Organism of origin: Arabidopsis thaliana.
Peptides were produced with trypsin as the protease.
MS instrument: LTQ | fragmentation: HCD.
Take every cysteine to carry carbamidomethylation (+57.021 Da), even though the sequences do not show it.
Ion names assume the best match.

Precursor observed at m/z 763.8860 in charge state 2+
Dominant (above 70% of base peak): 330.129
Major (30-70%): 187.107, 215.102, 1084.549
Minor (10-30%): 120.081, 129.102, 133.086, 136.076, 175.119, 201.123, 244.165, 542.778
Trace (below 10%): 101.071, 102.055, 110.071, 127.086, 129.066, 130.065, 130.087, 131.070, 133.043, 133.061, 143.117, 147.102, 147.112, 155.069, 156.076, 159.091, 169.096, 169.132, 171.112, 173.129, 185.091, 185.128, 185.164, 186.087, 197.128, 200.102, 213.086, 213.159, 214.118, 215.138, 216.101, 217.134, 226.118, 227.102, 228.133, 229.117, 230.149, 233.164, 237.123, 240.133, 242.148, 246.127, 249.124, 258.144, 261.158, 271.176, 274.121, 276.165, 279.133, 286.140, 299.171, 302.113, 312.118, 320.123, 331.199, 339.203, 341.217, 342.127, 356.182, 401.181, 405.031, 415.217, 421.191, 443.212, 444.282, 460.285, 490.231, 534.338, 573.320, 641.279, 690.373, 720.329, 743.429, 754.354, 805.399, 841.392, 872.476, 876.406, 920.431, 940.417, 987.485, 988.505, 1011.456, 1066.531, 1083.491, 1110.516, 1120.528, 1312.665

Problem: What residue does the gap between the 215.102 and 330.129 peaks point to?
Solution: With a residue mass of 115.027, aspartate (D) matches the gap of 115.027.

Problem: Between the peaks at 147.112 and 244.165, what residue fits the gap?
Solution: The gap amounts to 97.053; the matching residue is proline (P) at residue mass 97.053.

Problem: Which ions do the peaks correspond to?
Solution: y1 147.11, y2 244.17, y3 331.20, y4 444.28, y5 573.32, y7 743.43, y8 872.48, y9 987.49, y10 1084.55, y10^2+ 542.78, y12 1312.67, b2 215.10, b3 330.13, b4 443.21, b10 1083.49, y1-H2O 129.10, y1-NH3 130.09, y10-H2O 1066.53, b3-H2O 312.12, a2 187.11, a4 415.22, GL-CO internal 143.12, GL internal 171.11, LS-CO internal 173.13, SP internal 185.09, LS internal 201.12, PD internal 213.09, DL internal 229.12, PDE internal 342.13, PDEGLE internal 641.28, immonium E 102.06

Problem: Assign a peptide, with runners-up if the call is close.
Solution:
* DVDLPDEGLELSPK [secure, 99%]

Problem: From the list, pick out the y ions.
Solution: y1, y2, y3, y4, y5, y7, y8, y9, y10 and y12.

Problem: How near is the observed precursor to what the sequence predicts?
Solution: Calc. m/z 763.8829, error +4.1 ppm.